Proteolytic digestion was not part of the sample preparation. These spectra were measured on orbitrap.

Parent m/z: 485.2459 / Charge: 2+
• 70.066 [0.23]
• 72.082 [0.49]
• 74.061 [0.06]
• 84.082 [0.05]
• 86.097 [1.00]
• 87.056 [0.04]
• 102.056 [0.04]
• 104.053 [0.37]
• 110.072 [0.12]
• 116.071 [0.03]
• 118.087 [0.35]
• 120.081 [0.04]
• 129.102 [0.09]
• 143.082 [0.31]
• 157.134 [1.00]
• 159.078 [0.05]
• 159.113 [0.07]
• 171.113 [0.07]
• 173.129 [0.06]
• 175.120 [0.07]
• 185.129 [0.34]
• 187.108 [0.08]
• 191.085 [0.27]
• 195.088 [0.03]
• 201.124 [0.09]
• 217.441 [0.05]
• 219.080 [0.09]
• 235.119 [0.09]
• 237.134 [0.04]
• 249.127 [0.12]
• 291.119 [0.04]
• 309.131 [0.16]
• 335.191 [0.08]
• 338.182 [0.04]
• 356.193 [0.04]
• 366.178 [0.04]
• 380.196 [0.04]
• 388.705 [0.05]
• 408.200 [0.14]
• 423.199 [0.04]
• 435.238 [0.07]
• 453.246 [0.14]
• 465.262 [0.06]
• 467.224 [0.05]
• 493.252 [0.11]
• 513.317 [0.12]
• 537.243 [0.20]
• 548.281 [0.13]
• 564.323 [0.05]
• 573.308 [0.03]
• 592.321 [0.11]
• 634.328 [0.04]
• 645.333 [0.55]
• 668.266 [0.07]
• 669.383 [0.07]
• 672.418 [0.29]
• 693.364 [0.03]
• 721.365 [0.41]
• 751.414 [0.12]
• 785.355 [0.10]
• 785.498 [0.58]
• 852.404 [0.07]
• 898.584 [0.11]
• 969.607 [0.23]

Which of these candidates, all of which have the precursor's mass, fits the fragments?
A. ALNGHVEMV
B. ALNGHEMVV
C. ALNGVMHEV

A
Looking at matched b and y ions, we get 9 for A, 6 for B and 5 for C.

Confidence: near certain, 99%
Annotated peaks:
mz,ion
157.134,a2
86.097,immonium L/I
72.082,immonium V
721.365,b7
104.053,immonium M
118.087,y1
185.129,b2
309.131,NGH internal
408.200,NGHV internal
249.127,y2
110.072,immonium H
592.321,b6
493.252,b5
785.355,y7
852.404,b8
564.323,a6
366.178,HVE internal
423.199,GHVE internal
338.182,b4-H2O
87.056,immonium N
237.134,HV internal
102.056,immonium E
356.193,b4
195.088,GH internal
693.364,a7